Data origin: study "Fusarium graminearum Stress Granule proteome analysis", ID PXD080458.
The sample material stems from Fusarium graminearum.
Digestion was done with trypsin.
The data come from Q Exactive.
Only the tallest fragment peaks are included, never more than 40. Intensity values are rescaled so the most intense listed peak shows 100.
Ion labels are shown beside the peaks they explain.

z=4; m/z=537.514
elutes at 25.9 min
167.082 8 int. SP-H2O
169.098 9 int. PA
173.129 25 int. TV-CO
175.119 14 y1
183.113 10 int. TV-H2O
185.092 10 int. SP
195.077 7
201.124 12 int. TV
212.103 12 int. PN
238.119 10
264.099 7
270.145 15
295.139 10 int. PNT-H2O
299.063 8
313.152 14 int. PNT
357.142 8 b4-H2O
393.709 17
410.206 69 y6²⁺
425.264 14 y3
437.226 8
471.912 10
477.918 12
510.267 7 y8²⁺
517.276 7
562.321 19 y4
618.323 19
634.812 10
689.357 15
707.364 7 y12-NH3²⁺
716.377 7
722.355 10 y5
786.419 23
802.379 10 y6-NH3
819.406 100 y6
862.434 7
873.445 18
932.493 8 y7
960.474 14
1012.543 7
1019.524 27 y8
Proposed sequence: ETSGPASSPNTVSIPC[Carbamidomethyl]HHIR, 90%
Chemical formula: C89H143N29O31S; Calculated mass: 2146.0226 Da; Explained intensity: 64%; Backbone bonds with an ion: 7 of 19; Observed mass: 2146.027 Da; Stretches of unproven order: E1-V12, H18-I19